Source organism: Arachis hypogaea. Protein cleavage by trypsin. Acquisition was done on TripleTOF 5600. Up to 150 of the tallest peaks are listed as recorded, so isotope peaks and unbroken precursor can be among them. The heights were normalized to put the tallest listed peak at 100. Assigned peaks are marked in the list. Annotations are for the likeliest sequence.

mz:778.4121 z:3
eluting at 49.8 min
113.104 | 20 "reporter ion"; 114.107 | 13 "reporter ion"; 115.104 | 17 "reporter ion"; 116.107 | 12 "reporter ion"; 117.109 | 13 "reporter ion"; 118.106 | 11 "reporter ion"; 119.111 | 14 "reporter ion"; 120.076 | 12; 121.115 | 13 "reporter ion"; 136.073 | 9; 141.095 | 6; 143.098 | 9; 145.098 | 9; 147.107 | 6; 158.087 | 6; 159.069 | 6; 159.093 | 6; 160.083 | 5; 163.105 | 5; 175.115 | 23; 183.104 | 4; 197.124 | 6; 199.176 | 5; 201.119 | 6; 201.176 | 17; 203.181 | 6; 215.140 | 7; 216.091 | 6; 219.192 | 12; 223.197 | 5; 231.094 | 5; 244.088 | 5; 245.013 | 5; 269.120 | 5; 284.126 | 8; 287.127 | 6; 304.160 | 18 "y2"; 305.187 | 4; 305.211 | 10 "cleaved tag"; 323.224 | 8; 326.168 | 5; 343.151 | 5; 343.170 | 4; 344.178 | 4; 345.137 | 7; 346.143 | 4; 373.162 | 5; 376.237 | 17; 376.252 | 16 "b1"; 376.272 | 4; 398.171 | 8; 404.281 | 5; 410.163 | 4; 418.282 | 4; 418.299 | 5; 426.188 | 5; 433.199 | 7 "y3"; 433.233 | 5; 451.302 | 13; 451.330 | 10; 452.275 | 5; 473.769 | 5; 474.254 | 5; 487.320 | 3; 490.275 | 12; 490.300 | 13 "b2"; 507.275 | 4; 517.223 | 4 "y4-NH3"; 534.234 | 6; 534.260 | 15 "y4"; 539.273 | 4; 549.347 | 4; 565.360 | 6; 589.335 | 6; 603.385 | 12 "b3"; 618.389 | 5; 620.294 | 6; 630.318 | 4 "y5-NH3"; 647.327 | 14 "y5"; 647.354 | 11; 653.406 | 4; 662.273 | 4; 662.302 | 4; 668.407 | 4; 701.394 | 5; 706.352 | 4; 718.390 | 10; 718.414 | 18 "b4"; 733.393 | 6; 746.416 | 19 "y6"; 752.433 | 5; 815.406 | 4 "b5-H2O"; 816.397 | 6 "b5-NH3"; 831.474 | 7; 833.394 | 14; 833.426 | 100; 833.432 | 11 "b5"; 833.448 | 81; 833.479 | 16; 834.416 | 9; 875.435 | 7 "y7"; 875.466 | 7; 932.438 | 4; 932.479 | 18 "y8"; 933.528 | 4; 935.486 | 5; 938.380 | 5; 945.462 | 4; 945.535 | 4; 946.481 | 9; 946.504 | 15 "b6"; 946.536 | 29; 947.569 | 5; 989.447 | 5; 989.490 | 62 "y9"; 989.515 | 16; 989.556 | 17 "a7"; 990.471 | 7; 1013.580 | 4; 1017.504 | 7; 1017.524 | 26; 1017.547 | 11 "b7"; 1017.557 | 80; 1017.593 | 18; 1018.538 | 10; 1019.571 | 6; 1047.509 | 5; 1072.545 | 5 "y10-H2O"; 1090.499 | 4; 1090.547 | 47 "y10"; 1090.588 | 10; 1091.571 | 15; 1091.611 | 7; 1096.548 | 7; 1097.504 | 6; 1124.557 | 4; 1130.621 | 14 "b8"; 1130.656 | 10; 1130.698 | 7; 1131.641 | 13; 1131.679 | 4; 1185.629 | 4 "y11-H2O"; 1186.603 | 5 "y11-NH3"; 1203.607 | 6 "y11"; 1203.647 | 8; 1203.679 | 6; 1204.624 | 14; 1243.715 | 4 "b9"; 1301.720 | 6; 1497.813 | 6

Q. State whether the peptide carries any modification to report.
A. Yes. What should be reported: an iTRAQ 8-plex tag on the N-terminus.

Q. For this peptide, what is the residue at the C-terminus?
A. R, arginine.

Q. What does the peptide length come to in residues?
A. 19 residues.

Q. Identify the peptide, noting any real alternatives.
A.
* [+304.2054]-ANLDDLAILTGGEVITEER	secure, 99%

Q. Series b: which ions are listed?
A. b1, b2, b3, b4, b5, b6, b7, b8 and b9.